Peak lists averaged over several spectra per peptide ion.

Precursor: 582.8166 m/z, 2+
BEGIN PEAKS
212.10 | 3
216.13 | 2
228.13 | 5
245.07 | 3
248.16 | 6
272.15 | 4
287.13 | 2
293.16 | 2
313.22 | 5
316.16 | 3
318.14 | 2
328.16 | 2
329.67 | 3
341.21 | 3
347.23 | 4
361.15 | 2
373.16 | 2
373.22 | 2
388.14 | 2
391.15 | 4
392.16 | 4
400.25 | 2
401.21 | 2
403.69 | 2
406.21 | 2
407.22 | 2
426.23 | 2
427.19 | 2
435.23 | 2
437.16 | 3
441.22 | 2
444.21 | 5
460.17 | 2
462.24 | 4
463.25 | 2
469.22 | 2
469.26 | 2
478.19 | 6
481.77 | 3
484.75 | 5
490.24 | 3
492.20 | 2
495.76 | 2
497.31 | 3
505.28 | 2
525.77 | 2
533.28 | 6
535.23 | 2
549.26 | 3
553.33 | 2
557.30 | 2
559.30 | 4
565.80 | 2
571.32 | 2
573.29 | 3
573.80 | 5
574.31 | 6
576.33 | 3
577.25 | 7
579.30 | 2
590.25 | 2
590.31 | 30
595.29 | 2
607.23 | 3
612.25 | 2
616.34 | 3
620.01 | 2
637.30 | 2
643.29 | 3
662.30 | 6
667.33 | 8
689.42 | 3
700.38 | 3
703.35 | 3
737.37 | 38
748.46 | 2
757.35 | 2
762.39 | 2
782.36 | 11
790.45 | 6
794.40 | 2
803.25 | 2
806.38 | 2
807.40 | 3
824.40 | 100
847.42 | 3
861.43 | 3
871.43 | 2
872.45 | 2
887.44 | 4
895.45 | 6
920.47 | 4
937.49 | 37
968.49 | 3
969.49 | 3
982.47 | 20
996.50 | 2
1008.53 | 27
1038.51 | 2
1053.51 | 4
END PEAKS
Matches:
1) GVALSFGADVTK [99%]
Chemical formula: C52H85N13O17
Cleavages seen: 8 of 11
Annotated peaks:
228.13 → b3+
248.16 → y2+
272.15 → int ALS
313.22 → a4+
341.21 → b4+
347.23 → y3+
391.15 → int FGAD
403.69 → y8-H2O++
469.26 → y9++
495.76 → y10-H2O++
533.28 → y5+
557.30 → b6-H2O+
573.80 → prec-H2O++
574.31 → prec-NH3++
590.31 → y6+
737.37 → y7+
806.38 → y8-H2O+
824.40 → y8+
920.47 → y9-NH3+
937.49 → y9+
1008.53 → y10+

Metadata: Taxonomy: Zea mays. The fragments were produced by CID.